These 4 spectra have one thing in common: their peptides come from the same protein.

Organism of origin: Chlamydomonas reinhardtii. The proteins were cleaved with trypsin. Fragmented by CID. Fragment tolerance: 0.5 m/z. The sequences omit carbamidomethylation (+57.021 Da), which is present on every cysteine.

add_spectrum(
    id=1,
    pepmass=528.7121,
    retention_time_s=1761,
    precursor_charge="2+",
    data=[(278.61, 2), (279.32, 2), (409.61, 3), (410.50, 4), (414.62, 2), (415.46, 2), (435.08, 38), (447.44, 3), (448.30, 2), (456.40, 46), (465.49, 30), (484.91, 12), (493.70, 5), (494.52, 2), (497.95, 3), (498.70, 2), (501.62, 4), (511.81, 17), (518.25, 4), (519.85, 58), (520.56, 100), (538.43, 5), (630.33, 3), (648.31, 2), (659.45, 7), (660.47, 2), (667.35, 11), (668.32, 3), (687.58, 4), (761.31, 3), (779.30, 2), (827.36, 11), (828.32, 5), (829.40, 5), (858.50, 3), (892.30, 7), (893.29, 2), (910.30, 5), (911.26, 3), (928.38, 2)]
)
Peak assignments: 519.85 is precursor-H2O++, 520.56 is precursor-NH3++, 538.43 is y4+, 630.33 is b6-H2O+, 648.31 is b6+, 667.35 is y5+, 668.32 is y5+ isotope, 761.31 is b7-H2O+, 779.30 is b7+, 827.36 is y6+, 828.32 is y6+ isotope, 892.30 is b8-H2O+, 893.29 is b8-H2O+ isotope, 928.38 is y7+
Top hit: AGTCEEMMK, probability 99%

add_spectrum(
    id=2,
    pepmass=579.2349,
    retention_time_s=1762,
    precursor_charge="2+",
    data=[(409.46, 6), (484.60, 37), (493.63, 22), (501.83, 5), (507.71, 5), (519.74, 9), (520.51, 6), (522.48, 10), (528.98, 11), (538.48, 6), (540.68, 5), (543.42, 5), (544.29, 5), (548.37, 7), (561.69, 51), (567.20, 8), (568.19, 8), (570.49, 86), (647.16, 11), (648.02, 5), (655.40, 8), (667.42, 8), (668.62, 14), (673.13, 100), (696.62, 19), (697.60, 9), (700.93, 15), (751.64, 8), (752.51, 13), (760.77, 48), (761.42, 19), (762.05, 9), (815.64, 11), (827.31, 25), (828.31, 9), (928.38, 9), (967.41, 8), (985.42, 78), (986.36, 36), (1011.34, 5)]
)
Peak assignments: 409.46 is y3+, 528.98 is y9++, 538.48 is y4+, 570.49 is precursor-H2O++, 667.42 is y5+, 827.31 is y6+, 828.31 is y6+ isotope, 928.38 is y7+, 967.41 is y8-H2O+, 985.42 is y8+, 986.36 is y8+ isotope, 1011.34 is b9+
Top hit: TAGTCEEMMK, probability 99%

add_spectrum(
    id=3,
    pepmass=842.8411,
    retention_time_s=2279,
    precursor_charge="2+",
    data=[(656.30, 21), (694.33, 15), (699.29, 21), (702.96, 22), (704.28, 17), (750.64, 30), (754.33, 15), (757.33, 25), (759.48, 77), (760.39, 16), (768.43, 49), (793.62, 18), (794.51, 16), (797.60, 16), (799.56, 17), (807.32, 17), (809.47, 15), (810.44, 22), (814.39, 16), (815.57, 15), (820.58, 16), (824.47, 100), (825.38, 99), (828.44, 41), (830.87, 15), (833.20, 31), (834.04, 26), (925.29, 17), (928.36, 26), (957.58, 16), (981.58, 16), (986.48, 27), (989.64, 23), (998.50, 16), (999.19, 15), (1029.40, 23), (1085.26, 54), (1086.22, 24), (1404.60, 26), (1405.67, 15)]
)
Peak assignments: 656.30 is b6+, 699.29 is y5+, 702.96 is b13++, 757.33 is b7+, 768.43 is b14++, 810.44 is b8-H2O+, 814.39 is y14++, 828.44 is b8+, 928.36 is y8+, 986.48 is b10+, 1029.40 is y9+, 1404.60 is b13+, 1405.67 is b13+ isotope
Top hit: GHYLNATAGTCEEMM, probability 99%

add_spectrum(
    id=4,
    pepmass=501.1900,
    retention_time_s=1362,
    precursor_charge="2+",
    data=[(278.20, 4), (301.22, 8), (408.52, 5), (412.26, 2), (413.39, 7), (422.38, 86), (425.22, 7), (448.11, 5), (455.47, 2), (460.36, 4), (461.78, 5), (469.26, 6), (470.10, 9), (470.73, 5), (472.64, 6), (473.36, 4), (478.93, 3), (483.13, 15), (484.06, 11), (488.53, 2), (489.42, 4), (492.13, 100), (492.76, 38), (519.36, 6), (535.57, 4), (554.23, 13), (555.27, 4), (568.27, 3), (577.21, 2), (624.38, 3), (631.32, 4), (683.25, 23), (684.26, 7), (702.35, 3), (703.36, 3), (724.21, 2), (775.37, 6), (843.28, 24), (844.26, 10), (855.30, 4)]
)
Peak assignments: 278.20 is y2+, 301.22 is b3-H2O+, 422.38 is y6++, 425.22 is y3+, 448.11 is b4+, 472.64 is y7++, 492.13 is precursor-H2O++, 554.23 is y4+, 555.27 is y4+ isotope, 577.21 is b5+, 683.25 is y5+, 684.26 is y5+ isotope, 724.21 is b6+, 843.28 is y6+, 844.26 is y6+ isotope, 855.30 is b7+
Top hit: GTCEEM[Oxidation]MK, probability 95%

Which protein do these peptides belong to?
Ribulose bisphosphate carboxylase large chain (rbcL, P00877).

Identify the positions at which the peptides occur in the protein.
GHYLNATAGTCEEMM (237-251), TAGTCEEMMK (243-252), AGTCEEMMK (244-252), GTCEEMMK (245-252).

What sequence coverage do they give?
16 of 475 residues, which is 3%.